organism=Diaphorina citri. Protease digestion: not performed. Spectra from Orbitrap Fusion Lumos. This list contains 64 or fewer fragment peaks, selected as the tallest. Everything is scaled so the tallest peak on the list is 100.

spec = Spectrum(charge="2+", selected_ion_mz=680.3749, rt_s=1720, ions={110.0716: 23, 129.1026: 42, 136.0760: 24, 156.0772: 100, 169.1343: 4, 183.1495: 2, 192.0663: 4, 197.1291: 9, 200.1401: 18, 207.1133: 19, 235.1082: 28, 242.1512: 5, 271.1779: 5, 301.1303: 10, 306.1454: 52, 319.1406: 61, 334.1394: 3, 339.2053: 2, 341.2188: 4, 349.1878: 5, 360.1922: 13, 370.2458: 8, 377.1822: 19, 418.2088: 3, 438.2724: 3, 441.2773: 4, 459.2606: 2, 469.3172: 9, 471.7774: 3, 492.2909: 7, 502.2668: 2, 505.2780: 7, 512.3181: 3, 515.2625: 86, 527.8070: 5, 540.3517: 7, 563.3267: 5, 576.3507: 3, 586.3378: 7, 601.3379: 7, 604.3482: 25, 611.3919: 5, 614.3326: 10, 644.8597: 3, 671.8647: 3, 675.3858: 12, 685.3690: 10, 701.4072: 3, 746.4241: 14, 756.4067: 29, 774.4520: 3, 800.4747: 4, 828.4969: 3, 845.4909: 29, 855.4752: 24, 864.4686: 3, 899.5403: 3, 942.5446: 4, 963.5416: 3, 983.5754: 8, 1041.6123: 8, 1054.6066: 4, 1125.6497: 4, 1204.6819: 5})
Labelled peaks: 110.0716 imm. H; 136.0760 imm. Y; 156.0772 y1; 169.1343 internal VP-28; 197.1291 internal VP; 200.1401 internal AK; 207.1133 a2; 235.1082 b2; 242.1512 internal VAA; 271.1779 internal AAK; 301.1303 y2-18; 306.1454 b3; 319.1406 y2; 339.2053 internal AAVP; 341.2188 internal VAAV; 349.1878 a4; 360.1922 internal PVY; 370.2458 internal AAKV; 377.1822 b4; 418.2088 y3; 459.2606 internal VPVY; 471.7774 b10^2; 492.2909 y9^2; 505.2780 b5; 515.2625 y4; 527.8070 y10^2; 563.3267 y11^2; 576.3507 a6; 586.3378 b6-18; 604.3482 b6; 614.3326 y5; 644.8597 y12^2; 671.8647 prec-17^2; 675.3858 b7; 685.3690 y6; 746.4241 b8; 756.4067 y7; 845.4909 b9; 855.4752 y8; 942.5446 b10; 983.5754 y9; 1041.6123 b11; 1054.6066 y10; 1125.6497 y11; 1204.6819 b12
First choice: AYAAKVAAVPVYH, 0.99
Modifications: none; Precursor mass error: +0.4 ppm; Share of listed intensity explained: 87%; Bond coverage: 12 of 12; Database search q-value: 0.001; Protein's organism: Diaphorina citri; Measured neutral mass: 1358.735 Da; Stretches of unproven order: none